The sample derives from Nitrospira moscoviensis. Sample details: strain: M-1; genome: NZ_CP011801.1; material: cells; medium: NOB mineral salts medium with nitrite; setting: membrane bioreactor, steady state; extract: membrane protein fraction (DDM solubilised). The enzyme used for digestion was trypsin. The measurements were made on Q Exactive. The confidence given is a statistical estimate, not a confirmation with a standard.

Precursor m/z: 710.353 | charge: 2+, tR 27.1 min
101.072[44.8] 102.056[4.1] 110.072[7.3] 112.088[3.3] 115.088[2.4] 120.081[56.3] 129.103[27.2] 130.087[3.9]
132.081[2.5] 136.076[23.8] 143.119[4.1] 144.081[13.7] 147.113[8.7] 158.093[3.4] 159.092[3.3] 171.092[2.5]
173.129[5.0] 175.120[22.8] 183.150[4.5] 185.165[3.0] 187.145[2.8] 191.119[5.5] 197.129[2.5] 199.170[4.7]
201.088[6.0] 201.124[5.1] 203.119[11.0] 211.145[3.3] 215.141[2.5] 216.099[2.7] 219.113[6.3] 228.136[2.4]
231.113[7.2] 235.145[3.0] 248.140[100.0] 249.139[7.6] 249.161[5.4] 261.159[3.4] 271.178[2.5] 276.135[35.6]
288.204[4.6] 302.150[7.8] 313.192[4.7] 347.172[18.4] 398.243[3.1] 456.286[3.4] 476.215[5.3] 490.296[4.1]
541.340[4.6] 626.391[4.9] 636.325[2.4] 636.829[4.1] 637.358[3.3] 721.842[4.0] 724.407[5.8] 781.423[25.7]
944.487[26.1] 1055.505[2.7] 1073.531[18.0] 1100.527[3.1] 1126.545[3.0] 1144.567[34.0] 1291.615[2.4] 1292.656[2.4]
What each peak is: a1 101.07; imm. E 102.06; imm. R-NH3 112.09; imm. F 120.08; imm. Y 136.08; y1-NH3 158.09; y1 175.12; internal TL-CO 187.15; internal FA-CO 191.12; internal TL-H2O 197.13; internal AE 201.09; internal TL 215.14; internal FA 219.11; a2 248.14; y2-NH3 271.18; b2 276.14; y2 288.20; b3 347.17; b4 476.22; y4 490.30; y6 724.41; y7 781.42; y8 944.49; y9 1073.53; y10 1144.57
Possible peptides:
* [Carbamidomethyl]-AFAEYGSFTTLR - moderate
Observed mass: 1418.691 Da